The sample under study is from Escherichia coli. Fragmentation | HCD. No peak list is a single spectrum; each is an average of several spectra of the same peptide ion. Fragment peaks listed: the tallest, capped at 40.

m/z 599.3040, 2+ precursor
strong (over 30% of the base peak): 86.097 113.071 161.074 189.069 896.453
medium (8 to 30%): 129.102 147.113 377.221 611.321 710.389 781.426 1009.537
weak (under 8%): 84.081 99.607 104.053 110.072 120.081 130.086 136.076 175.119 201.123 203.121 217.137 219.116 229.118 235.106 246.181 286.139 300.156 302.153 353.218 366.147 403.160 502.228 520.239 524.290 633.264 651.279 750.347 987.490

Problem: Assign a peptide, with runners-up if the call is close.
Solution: GMIN[Deamidated]AVSFMVK [confident]

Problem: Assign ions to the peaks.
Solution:
m/z 84.081: Imm-K-NH3
m/z 86.097: Imm-L/I
m/z 104.053: Imm-M
m/z 120.081: Imm-F
m/z 129.102: y1-H2O
m/z 130.086: y1-NH3
m/z 147.113: y1
m/z 161.074: a2
m/z 189.069: b2
m/z 201.123: int IN[Deamidated]-CO
m/z 229.118: int IN[Deamidated]
m/z 235.106: int SF
m/z 246.181: y2
m/z 286.139: int N[Deamidated]AV
m/z 300.156: int IN[Deamidated]A
m/z 302.153: b3
m/z 366.147: int SFM
m/z 377.221: y3
m/z 524.290: y4
m/z 611.321: y5
m/z 710.389: y6
m/z 781.426: y7
m/z 896.453: y8
m/z 1009.537: y9

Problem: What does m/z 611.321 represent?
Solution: m/z 611.321 is assigned as y5, that is, the last 5 residues (SFMVK), charge 1+.

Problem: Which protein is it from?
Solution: Large ribosomal subunit protein uL30 (rpmD, P0AG51), residues 46 to 56.

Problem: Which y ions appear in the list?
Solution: y1, y2, y3, y4, y5, y6, y7, y8 and y9.

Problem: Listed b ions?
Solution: b2 and b3.